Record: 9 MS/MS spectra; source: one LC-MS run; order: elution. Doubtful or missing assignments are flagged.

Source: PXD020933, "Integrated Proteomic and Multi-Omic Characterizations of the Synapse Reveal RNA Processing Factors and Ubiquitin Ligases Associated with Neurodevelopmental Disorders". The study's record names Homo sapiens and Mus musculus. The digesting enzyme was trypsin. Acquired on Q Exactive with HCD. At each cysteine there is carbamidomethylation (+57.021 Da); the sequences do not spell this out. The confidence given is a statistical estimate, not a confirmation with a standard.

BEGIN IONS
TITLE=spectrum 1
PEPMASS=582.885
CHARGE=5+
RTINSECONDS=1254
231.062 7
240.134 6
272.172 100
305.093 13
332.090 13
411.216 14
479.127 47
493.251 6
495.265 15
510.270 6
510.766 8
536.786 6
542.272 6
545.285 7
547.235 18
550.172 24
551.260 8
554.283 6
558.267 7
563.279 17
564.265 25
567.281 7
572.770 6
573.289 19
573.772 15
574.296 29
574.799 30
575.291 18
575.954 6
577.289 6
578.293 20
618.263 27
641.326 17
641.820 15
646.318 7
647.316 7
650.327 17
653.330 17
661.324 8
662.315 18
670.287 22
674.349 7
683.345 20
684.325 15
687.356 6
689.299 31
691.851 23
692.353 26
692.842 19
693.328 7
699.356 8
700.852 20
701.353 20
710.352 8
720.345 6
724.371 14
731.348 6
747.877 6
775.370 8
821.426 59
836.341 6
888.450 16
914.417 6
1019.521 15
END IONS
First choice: QNHIKPSHSAAQTWCGSPTPASAPNHK via the M+1 peak
Reliability: high
Mods: only the fixed ones
Peak identities: 495.265 y4 | 653.330 y6 | 724.371 y7 | 821.426 y8 | 411.216 y8(2+) | 1019.521 y10 | 510.270 y10(2+) | 662.315 y13(2+) | 731.348 y21(3+) | 493.251 b4 | 240.134 b6(3+) | 650.327 b12(2+) | 700.852 b13(2+) | 573.289 y12-H2O(2+) | 573.772 y12-NH3(2+) | 542.272 b10-NH3(2+) | 577.289 b11-H2O(2+) | 641.326 b12-H2O(2+) | 641.820 b12-NH3(2+) | 691.851 b13-H2O(2+) | 692.353 b13-NH3(2+) | 305.093 int(CGS) | 701.353 b13(2+)+i

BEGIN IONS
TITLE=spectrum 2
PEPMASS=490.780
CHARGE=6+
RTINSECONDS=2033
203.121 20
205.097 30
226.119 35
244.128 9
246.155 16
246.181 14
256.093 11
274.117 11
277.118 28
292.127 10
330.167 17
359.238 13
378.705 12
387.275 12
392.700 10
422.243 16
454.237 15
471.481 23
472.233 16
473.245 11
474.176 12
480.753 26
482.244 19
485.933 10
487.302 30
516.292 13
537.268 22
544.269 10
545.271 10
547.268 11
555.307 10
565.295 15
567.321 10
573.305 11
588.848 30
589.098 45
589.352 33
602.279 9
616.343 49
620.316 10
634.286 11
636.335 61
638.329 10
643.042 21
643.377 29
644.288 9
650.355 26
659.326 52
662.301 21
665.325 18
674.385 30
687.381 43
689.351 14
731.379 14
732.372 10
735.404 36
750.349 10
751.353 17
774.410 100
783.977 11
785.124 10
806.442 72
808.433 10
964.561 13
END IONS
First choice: AEGTDIPTVKPLKPRPEPPKKPSNWR via the M+1 peak
Reliability: low
Peak identities: 659.326 y5 | 330.167 y5(2+) | 555.307 y9(2+) | 643.042 y16(3+) | 474.176 b5 | 544.269 y4-H2O | 545.271 y4-H2O+i | 643.377 y16(3+)+i

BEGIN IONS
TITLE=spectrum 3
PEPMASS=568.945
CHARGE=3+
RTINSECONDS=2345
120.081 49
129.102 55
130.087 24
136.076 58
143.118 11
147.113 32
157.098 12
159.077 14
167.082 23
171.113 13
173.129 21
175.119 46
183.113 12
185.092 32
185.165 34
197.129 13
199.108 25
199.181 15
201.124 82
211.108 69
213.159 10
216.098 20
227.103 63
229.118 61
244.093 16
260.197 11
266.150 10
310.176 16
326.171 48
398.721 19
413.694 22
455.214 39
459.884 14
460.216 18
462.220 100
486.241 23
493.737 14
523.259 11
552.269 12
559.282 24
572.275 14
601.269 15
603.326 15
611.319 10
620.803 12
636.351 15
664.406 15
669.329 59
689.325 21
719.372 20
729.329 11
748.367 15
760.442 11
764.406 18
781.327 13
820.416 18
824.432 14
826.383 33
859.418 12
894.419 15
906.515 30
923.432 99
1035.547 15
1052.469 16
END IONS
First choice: (+26.02)-TTVPEVEPPQDSHSR
Reliability: high
Mods: an acetaldehyde adduct on the N-terminus
Peak identities: 175.119 y1 | 486.241 y4 | 601.269 y5 | 729.329 y6 | 826.383 y7 | 413.694 y7(2+) | 923.432 y8 | 462.220 y8(2+) | 1052.469 y9 | 689.325 y12(2+) | 459.884 y12(3+) | 229.118 b2 | 211.108 b2-H2O | 310.176 b3-H2O | 201.124 a2 | 326.171 int(VPE) | 455.214 int(PEVE) | 552.269 int(PEVEP) | 460.216 y12(3+)+i

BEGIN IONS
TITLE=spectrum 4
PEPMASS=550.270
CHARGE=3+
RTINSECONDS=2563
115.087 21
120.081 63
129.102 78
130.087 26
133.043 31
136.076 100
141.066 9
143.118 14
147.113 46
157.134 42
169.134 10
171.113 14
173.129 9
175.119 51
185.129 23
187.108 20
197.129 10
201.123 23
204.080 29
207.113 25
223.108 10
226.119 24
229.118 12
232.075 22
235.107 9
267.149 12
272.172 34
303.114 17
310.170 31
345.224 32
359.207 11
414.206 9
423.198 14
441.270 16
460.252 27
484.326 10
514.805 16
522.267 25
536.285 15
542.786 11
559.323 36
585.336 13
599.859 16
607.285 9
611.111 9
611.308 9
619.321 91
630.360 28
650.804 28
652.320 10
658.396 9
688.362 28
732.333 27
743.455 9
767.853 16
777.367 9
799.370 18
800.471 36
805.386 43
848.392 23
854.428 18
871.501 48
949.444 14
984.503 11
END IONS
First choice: IAYSNDGKTWAMYK via the M+1 peak
Reliability: high
Mods: none
Peak identities: 147.113 y1 | 984.503 y8 | 607.285 y10(2+) | 650.804 y11(2+) | 732.333 y12(2+) | 767.853 y13(2+) | 185.129 b2 | 129.102 y1-H2O | 130.087 y1-NH3 | 157.134 a2 | 136.076 Imm-Y

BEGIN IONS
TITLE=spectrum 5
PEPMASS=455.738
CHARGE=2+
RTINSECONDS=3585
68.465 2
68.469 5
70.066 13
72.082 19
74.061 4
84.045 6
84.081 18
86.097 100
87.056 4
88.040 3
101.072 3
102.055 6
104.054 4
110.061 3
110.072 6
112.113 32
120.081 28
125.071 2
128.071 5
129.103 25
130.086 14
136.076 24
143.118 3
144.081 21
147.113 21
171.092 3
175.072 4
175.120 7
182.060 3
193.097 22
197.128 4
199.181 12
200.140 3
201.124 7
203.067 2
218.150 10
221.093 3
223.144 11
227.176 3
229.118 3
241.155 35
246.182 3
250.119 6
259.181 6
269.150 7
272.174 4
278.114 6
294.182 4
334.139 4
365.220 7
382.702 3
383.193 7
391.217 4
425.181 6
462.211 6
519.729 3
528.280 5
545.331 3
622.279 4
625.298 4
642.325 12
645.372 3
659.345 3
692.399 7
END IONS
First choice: (+26.02)-ELNYFAK
Reliability: high
Mods: an acetaldehyde adduct on the N-terminus
Peak identities: 147.113 y1 | 218.150 y2 | 365.220 y3 | 528.280 y4 | 642.325 y5 | 269.150 b2 | 383.193 b3 | 129.103 y1-H2O | 130.086 y1-NH3 | 200.140 y2-H2O | 201.124 y2-NH3 | 625.298 y5-NH3 | 128.071 a1 | 241.155 a2 | 250.119 int(NY-CO) | 278.114 int(NY) | 425.181 int(NYF) | 84.045 Imm-E-H2O | 84.081 Imm-K-NH3 | 86.097 Imm-L/I | 87.056 Imm-N | 102.055 Imm-E | 120.081 Imm-F | 136.076 Imm-Y

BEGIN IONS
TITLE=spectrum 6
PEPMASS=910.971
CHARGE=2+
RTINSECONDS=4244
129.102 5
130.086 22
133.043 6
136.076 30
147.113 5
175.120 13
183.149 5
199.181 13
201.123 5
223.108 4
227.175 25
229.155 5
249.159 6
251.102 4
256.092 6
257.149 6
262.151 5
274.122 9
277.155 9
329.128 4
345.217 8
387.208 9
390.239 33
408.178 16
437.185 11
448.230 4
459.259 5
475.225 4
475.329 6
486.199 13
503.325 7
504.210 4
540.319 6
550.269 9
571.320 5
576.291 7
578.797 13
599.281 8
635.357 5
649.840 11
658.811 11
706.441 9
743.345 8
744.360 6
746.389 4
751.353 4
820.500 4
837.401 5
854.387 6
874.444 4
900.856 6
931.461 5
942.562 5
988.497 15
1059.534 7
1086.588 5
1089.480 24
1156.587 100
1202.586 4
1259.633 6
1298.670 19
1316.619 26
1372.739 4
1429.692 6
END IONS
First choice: LLYLCPAGGGAAVQWSR via the M+2 peak
Reliability: very high
Mods: only the fixed ones
Peak identities: 175.120 y1 | 262.151 y2 | 448.230 y3 | 576.291 y4 | 746.389 y6 | 988.497 y10 | 1059.534 y11 | 1156.587 y12 | 578.797 y12(2+) | 1316.619 y13 | 658.811 y13(2+) | 1429.692 y14 | 227.175 b2 | 390.239 b3 | 503.325 b4 | 199.181 a2 | 475.329 a4 | 249.159 int(LY-CO) | 274.122 int(LC) | 277.155 int(LY) | 329.128 int(CPA) | 437.185 int(YLC) | 550.269 int(LYLC) | 133.043 Imm-C(cam) | 136.076 Imm-Y

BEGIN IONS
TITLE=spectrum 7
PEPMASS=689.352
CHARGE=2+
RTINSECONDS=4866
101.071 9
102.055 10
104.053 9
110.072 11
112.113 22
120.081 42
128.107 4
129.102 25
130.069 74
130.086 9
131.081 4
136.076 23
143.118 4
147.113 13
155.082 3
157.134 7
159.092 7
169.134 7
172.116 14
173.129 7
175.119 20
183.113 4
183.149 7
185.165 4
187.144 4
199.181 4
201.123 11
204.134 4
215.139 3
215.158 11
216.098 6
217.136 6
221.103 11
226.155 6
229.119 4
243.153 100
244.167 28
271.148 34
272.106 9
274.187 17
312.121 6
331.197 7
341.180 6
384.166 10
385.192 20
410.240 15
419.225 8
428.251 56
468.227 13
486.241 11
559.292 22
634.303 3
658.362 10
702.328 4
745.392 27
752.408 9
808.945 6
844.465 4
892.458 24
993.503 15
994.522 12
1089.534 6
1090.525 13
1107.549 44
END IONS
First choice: (+26.02)-IMNTFSVMPSPK
Reliability: moderate
Peak identities: 147.113 y1 | 244.167 y2 | 331.197 y3 | 428.251 y4 | 559.292 y5 | 658.362 y6 | 745.392 y7 | 892.458 y8 | 993.503 y9 | 1107.549 y10 | 271.148 b2 | 385.192 b3 | 486.241 b4 | 129.102 y1-H2O | 130.086 y1-NH3 | 226.155 y2-H2O | 410.240 y4-H2O | 1089.534 y10-H2O | 1090.525 y10-NH3 | 468.227 b4-H2O | 702.328 b6-H2O | 112.113 a1 | 243.153 a2 | 216.098 int(NT) | 104.053 Imm-M | 120.081 Imm-F

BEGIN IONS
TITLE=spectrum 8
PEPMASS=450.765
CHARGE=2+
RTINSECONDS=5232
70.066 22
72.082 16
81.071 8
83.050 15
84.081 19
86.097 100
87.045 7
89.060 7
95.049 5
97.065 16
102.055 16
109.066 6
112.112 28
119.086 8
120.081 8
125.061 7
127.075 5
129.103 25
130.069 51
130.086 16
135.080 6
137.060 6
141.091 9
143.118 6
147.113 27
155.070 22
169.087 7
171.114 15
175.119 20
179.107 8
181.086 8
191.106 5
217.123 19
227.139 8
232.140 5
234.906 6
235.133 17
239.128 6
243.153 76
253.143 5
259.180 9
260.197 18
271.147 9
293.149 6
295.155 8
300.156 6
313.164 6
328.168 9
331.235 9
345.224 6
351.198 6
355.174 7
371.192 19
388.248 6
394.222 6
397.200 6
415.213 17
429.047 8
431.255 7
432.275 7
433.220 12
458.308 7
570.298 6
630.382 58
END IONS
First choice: (+26.02)-LMGLEALK
Reliability: moderate
Peak identities: 147.113 y1 | 260.197 y2 | 331.235 y3 | 630.382 y6 | 271.147 b2 | 328.168 b3 | 570.298 b5 | 129.103 y1-H2O | 130.086 y1-NH3 | 112.112 a1 | 243.153 a2 | 300.156 int(GLE) | 371.192 int(GLEA) | 84.081 Imm-K-NH3 | 86.097 Imm-L/I | 102.055 Imm-E

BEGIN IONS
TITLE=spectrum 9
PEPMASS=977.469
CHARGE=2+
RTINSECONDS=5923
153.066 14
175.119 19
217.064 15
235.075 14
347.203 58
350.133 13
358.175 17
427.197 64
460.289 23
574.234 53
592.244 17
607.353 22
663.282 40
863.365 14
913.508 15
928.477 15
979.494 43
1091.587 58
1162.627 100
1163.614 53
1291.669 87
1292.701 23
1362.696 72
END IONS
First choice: LD(-18.01)FSM(+15.99)AEALNQEFLATR
Reliability: high
Mods: dehydration on D2 and oxidation on M5
Peak identities: 175.119 y1 | 347.203 y3 | 460.289 y4 | 607.353 y5 | 1091.587 y9 | 1162.627 y10 | 1291.669 y11 | 1362.696 y12 | 358.175 b3 | 592.244 b5 | 663.282 b6 | 863.365 b8 | 427.197 b4-H2O | 574.234 b5-H2O | 217.064 int(SM(+15.99)-H2O) | 235.075 int(SM(+15.99))